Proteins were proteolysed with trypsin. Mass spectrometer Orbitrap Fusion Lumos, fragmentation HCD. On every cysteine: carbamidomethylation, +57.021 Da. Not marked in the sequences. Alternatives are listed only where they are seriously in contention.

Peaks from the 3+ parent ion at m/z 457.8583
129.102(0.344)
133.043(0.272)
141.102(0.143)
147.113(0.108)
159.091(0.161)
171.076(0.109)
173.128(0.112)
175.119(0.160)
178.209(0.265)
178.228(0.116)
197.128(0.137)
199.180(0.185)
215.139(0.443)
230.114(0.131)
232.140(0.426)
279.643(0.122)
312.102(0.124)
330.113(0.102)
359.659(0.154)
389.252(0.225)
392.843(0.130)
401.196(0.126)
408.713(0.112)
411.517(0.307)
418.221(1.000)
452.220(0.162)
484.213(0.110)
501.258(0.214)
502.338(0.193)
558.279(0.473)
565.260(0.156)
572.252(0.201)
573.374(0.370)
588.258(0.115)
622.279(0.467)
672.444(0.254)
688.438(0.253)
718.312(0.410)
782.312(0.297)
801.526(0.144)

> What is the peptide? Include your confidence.
ESMK[GG]CGM[Oxidation]WGR (very high, 99%)

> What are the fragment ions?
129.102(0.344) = ?
133.043(0.272) = imm C(cam)
141.102(0.143) = ?
147.113(0.108) = ?
159.091(0.161) = imm W
171.076(0.109) = ?
173.128(0.112) = ?
175.119(0.160) = y1+
178.209(0.265) = ?
178.228(0.116) = ?
197.128(0.137) = ?
199.180(0.185) = ?
215.139(0.443) = ?
230.114(0.131) = ?
232.140(0.426) = y2+
279.643(0.122) = ?
312.102(0.124) = ?
330.113(0.102) = b3-H2O+
359.659(0.154) = ?
389.252(0.225) = ?
392.843(0.130) = ?
401.196(0.126) = y3-NH3+
408.713(0.112) = ?
411.517(0.307) = ?
418.221(1.000) = y3+
452.220(0.162) = ?
484.213(0.110) = ?
501.258(0.214) = y4-CH4SO+
502.338(0.193) = ?
558.279(0.473) = y5-CH4SO+
565.260(0.156) = y4+
572.252(0.201) = b4-H2O+
573.374(0.370) = ?
588.258(0.115) = ?
622.279(0.467) = y5+
672.444(0.254) = ?
688.438(0.253) = ?
718.312(0.410) = y6-CH4SO+
782.312(0.297) = y6+
801.526(0.144) = ?

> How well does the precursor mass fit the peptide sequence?
Referenced to the computed m/z of 457.8583, the error is +0.1 ppm.

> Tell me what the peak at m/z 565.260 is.
Peak at m/z 565.260, assigned y4+: the last 4 residues (MWGR), charge 1+.

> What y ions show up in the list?
y1, y2, y3, y4, y5 and y6.

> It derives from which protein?
RNA-binding protein RO60 (RO60, P10155), residues 137 to 146.